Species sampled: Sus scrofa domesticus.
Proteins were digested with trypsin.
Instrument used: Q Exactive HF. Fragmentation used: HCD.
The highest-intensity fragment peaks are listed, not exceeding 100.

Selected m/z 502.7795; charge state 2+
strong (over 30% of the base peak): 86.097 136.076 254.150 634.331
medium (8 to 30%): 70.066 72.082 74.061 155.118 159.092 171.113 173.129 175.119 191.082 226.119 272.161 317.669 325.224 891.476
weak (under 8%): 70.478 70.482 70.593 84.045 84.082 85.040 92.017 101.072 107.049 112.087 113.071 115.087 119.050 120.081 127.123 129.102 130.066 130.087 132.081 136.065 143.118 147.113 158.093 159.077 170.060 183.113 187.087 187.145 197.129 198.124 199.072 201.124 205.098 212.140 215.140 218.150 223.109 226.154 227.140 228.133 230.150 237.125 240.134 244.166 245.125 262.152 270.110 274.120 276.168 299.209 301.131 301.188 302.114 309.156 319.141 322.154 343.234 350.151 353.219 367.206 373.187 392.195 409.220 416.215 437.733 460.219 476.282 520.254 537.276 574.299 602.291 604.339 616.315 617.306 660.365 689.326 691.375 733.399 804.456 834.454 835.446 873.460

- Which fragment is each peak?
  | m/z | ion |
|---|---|
| 175.12 | y1 +R |
| 262.15 | y2 +S |
| 409.22 | y3 +F |
| 537.28 | y4 +Q |
| 634.33 | y5 +P |
| 317.67 | y5^2 |
| 733.40 | y6 +V |
| 367.21 | y6^2 |
| 834.45 | y7 +T |
| 891.48 | y8 +G |
| 171.11 | b2 +LG |
| 272.16 | b3 +T |
| 158.09 | y1-NH3 |
| 245.13 | y2-NH3 |
| 392.20 | y3-NH3 |
| 520.25 | y4-NH3 |
| 616.32 | y5-H2O |
| 617.31 | y5-NH3 |
| 309.16 | y5-NH3^2 |
| 873.46 | y8-H2O |
| 254.15 | b3-H2O |
| 353.22 | b4-H2O |
| 143.12 | a2 |
| 244.17 | a3 |
| 159.08 | internal-GT |
| 173.13 | internal-TV-CO |
| 183.11 | internal-TV-H2O |
| 197.13 | internal-VP |
| 198.12 | internal-PQ-CO |
| 201.12 | internal-TV |
| 226.12 | internal-PQ |
| 373.19 | internal-PQF |
| 460.22 | internal-PQFS |
| 70.07 | imm P |
| 72.08 | imm V |
| 74.06 | imm T |
| 84.05 | imm Q-NH3 |
| 86.10 | imm L/I |
| 101.07 | imm Q |
| 112.09 | imm R-NH3 |
| 120.08 | imm F |

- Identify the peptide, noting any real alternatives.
    LGTVPQFSR	0.99

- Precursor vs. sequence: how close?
  Calculation gives m/z 502.7798, hence an error of -0.6 ppm.

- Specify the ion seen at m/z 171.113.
  The peak at m/z 171.113 comes from b2, that is, the first 2 residues (LG), charge 1+.